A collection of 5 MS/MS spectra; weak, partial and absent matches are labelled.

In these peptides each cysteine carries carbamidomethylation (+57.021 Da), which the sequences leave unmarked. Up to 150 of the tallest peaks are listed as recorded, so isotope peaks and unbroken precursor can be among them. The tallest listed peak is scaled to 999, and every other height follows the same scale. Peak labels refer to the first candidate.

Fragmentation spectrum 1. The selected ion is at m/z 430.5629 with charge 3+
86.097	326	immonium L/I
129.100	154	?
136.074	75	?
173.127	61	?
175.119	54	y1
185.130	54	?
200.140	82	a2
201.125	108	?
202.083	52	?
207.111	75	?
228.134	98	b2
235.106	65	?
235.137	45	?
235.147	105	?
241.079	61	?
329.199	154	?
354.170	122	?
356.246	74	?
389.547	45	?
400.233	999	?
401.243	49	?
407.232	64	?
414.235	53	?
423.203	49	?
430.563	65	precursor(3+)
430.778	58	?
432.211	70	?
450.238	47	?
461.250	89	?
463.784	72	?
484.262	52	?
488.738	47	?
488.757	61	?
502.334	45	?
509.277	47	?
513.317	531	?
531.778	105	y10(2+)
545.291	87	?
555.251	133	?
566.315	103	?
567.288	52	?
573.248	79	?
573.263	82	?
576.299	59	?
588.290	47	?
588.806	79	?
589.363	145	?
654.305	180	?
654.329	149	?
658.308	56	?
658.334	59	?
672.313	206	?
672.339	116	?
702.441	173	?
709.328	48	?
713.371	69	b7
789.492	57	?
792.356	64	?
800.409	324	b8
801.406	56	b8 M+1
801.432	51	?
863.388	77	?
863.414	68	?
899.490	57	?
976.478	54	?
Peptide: NIGDLLSSSIDR
How sure: strong, 90%
Alternative assignments: -
PTMs: none | Precursor mass error: +3.5 ppm | Precursor neutral mass: 1288.667 Da | Order taken from the database: N1-I2, G3-S7, S9-D11

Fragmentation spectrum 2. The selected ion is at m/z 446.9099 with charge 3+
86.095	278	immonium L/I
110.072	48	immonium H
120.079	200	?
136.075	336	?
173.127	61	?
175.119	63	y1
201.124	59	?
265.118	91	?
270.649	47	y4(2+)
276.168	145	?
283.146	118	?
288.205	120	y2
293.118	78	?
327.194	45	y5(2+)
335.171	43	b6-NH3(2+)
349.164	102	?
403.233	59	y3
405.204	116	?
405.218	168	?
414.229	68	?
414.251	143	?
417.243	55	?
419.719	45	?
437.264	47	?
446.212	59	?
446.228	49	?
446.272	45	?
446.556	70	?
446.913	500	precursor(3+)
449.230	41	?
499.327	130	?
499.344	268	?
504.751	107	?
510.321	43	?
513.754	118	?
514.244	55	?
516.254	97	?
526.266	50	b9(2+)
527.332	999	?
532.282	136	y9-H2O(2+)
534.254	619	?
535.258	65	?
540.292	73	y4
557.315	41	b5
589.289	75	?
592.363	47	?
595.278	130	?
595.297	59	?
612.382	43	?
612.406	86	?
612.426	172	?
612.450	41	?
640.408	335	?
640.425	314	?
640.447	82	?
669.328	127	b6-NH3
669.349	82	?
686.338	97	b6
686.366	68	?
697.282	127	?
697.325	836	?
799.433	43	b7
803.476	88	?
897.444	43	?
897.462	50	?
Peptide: RTLEGELHDLR
How sure: strong, 90%
Alternative assignments: LRATLDEYTTR, very weak, 5%
PTMs: none | Precursor mass error: +2.0 ppm | Precursor neutral mass: 1337.708 Da | Order taken from the database: R1-G5

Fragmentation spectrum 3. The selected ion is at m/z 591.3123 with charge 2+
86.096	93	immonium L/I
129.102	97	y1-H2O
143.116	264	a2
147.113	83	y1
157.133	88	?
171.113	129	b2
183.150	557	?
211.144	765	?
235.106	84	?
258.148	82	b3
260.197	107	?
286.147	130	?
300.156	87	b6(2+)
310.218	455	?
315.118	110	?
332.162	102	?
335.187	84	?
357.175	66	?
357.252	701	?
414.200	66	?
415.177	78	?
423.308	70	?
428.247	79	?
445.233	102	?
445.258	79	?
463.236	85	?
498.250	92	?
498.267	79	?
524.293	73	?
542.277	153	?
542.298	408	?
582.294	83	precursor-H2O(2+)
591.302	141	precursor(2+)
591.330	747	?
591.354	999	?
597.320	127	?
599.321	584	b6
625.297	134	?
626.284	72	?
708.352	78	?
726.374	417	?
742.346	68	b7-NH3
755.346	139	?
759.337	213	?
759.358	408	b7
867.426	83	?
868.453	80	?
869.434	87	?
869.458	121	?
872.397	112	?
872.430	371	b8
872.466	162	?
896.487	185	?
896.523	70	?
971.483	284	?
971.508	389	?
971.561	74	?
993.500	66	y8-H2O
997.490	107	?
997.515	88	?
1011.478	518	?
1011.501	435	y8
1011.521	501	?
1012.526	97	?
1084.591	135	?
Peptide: AVSRGQCLYK
How sure: very strong, 99%
Alternative assignments: -
PTMs: only the fixed ones | Precursor mass error: +6.6 ppm | Precursor neutral mass: 1180.610 Da | Order taken from the database: A1-V2, R4-Q6

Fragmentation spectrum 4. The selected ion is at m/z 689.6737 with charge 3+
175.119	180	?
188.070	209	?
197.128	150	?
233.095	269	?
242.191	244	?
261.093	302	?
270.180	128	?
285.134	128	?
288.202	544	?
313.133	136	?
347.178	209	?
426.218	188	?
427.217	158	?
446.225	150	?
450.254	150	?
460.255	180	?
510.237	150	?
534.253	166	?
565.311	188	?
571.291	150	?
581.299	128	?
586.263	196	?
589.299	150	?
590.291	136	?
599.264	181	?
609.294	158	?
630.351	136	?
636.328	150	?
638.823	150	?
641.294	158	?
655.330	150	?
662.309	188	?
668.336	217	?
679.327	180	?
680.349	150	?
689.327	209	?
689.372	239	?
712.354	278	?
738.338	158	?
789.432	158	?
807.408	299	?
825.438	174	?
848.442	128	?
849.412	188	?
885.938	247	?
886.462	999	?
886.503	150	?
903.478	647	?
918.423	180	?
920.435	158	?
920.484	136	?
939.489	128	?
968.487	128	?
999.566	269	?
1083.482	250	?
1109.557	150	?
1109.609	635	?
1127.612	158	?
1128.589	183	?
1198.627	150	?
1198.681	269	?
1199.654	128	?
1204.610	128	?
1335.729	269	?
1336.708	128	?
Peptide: no reliable match
Precursor neutral mass: 2065.999 Da

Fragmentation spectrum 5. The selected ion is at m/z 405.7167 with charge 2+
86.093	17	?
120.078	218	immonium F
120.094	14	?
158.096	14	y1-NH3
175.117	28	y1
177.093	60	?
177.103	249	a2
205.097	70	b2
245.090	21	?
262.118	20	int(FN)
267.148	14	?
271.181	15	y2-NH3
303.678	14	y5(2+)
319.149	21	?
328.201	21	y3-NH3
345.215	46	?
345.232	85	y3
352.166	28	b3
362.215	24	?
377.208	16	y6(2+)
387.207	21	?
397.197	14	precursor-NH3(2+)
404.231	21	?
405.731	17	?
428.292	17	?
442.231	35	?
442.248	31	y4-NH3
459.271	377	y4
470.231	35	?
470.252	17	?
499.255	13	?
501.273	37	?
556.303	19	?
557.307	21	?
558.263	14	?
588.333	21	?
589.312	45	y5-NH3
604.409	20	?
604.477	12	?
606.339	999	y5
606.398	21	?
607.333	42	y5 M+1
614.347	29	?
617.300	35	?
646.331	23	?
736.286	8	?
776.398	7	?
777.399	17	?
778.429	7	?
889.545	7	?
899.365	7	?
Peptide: GFFNGLR
How sure: strong, 85%
Alternative assignments: -
PTMs: none | Precursor mass error: +0.5 ppm | Precursor neutral mass: 809.419 Da | Order taken from the database: G5-L6

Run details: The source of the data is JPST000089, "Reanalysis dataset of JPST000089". This sample is of Homo sapiens origin. Peptides were identified with three search engines combined by a search-engine-independent score at 1% false discovery rate. Runs appear to be repeated analyses of one cell line without experimental groups. Sample details: strain: TIG-120; material: dermal fibroblast cells. The enzyme used for digestion was trypsin. Mass spectrometer: TripleTOF 5600.